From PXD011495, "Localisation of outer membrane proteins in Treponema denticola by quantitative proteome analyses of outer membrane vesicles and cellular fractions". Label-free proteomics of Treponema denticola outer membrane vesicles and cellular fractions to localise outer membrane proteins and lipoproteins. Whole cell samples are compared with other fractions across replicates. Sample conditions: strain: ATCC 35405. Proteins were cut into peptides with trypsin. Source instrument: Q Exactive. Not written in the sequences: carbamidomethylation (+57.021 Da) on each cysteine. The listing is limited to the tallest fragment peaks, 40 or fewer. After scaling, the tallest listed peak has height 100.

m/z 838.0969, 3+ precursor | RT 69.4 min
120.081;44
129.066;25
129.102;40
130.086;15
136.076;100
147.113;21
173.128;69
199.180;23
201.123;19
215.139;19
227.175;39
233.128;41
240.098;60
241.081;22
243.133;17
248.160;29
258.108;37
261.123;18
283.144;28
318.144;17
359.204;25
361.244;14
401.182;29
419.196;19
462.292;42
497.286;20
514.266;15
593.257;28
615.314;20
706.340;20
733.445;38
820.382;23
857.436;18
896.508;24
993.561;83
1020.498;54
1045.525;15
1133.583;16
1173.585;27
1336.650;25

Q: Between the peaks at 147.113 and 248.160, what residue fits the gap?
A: Subtraction gives 101.047, which matches the residue mass of threonine (T) (101.048).

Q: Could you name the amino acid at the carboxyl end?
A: K = lysine.

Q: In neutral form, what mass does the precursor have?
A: The expression (m/z − 1.00728) × 3 evaluates to 2511.269 Da.

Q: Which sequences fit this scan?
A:
- SLGGLKEDGYIEQEPYGTITLTK: 0.99

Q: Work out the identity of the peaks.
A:
147.11 y1 +K
248.16 y2 +T
361.24 y3 +L
462.29 y4 +T
733.45 y7 +GTI
896.51 y8 +Y
993.56 y9 +P
497.29 y9^2+
201.12 b2 +SL
857.44 b9
1020.50 b10 +Y
1133.58 b11 +I
129.10 y1-H2O
130.09 y1-NH3
173.13 a2
215.14 int(TI)
233.13 int(PY-CO)
240.10 int(EQ-H2O)
243.13 int(IE)
258.11 int(EQ)
261.12 int(PY)
318.14 int(PYG)
136.08 Y immonium

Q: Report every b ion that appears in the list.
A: b2, b9, b10 and b11.